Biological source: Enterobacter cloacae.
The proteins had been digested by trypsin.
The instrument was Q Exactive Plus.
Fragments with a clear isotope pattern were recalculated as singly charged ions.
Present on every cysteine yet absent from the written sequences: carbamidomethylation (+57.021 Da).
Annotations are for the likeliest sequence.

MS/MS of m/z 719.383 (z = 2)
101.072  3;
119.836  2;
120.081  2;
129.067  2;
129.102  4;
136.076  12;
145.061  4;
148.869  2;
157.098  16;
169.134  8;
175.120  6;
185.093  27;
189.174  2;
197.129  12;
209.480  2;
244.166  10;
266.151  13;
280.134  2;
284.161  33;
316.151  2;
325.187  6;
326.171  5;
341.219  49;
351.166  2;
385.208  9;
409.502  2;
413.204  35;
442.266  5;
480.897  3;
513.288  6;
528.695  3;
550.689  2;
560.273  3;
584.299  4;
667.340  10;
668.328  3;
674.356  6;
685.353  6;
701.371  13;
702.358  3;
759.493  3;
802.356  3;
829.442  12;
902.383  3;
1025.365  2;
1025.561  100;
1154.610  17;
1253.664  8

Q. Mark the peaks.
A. y2 244.166, y3 341.219, y4 442.266, y8 829.442, y10 1025.561, y10++ 513.288, y11 1154.610, y12 1253.664, b2 185.093, b3 284.161, b4 413.204, y1-H2O 129.102, b3-H2O 266.151, a2 157.098, a4 385.208, internal PV-CO 169.134, internal PV 197.129, internal PVQ 325.187, internal PVE 326.171, Imm-Q 101.072

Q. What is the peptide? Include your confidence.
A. SPVEPVQSTATPPK
Match confidence: almost certain

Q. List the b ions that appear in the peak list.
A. b2, b3 and b4.

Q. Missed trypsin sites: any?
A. None.